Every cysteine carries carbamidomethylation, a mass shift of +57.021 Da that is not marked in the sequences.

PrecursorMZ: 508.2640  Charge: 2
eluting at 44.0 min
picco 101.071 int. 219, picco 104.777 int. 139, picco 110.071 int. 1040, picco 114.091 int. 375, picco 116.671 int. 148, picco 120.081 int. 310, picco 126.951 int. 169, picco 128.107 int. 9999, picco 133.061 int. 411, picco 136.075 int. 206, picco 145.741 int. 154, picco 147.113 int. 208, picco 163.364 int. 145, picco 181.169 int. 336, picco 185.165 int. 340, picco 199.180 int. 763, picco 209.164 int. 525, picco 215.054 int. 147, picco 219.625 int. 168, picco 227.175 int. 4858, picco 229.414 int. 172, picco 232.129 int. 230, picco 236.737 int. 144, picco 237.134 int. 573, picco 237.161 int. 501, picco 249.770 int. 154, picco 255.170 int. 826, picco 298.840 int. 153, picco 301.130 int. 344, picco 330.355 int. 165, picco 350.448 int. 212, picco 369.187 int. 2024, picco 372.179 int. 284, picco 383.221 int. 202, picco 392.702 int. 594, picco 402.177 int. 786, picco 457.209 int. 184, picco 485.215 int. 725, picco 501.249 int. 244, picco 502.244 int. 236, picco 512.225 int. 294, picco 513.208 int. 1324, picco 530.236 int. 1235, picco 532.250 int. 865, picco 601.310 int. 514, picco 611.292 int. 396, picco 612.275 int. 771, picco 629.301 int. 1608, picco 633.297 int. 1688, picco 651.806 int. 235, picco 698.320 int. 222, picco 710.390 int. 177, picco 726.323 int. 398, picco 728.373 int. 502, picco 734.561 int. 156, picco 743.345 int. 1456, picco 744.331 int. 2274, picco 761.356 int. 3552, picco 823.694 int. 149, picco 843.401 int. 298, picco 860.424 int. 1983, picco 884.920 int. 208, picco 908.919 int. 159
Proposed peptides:
1) [+42.0106]-IVQTYHVN [almost certain]
Modifications: acetylation on the N-terminus; Formula: C46H70N12O14; Calculated monoisotopic mass: 1014.5134 Da; Mass error: +0.0 ppm; Matched intensity: 73%; Species: Homo sapiens; Precursor neutral mass: 1014.513 Da
Ions assigned:
101.071 imm(Q)
110.071 imm(H)
128.107 a1
133.061 y1
136.075 imm(Y)
227.175 a2
232.129 y2
237.134 internal HV
237.161 b2-H2O
255.170 b2
301.130 internal YH
369.187 y3
372.179 y6-H2O++
392.702 b6++
402.177 internal TYH
530.236 internal QTYH
532.250 y4
633.297 y5
743.345 y6-H2O
744.331 y6-NH3
761.356 y6
843.401 y7-NH3
860.424 y7

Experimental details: Material from Homo sapiens was analysed. The data were collected using HCD fragmentation.